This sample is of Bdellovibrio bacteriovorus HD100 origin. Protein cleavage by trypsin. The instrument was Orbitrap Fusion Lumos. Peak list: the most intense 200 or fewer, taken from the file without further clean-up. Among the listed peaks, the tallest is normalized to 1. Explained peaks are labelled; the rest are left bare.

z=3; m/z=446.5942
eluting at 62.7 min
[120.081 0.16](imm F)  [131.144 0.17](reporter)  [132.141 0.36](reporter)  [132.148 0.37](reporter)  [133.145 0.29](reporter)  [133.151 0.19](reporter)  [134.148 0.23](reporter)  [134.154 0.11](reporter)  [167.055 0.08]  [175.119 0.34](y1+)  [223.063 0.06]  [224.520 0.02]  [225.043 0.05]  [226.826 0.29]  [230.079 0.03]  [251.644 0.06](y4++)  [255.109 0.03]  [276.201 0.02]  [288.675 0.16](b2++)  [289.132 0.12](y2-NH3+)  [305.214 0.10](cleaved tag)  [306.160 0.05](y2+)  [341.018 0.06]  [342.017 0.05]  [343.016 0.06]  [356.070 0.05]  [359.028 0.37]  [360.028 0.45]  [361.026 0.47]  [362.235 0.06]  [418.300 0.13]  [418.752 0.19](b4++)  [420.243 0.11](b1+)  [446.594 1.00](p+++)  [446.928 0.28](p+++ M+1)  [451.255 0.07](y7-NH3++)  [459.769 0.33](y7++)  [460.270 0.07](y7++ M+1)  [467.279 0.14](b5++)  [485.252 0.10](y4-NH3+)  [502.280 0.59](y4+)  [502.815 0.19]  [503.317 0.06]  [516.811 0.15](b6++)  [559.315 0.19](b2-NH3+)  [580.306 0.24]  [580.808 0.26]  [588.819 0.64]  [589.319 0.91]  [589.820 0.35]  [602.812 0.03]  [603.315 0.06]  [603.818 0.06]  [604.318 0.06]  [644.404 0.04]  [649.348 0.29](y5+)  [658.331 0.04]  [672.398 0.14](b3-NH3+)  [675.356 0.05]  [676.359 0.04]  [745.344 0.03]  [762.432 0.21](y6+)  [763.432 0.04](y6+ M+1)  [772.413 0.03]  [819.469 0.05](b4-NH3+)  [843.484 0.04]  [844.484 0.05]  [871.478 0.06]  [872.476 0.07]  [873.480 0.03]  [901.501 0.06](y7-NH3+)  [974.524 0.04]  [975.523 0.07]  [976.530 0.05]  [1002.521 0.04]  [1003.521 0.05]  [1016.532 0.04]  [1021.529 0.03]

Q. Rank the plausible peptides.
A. (+304.21)-DRLFPVMR, confident

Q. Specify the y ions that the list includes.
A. y1, y2, y4, y5, y6 and y7.

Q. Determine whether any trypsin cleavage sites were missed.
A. 1, C-terminal to R2.

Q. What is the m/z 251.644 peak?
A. m/z 251.644 is y4++: the last 4 residues (PVMR), charge 2+.

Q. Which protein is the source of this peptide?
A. Uncharacterized protein (Bd1012, Q6MP53), residues 204 to 211.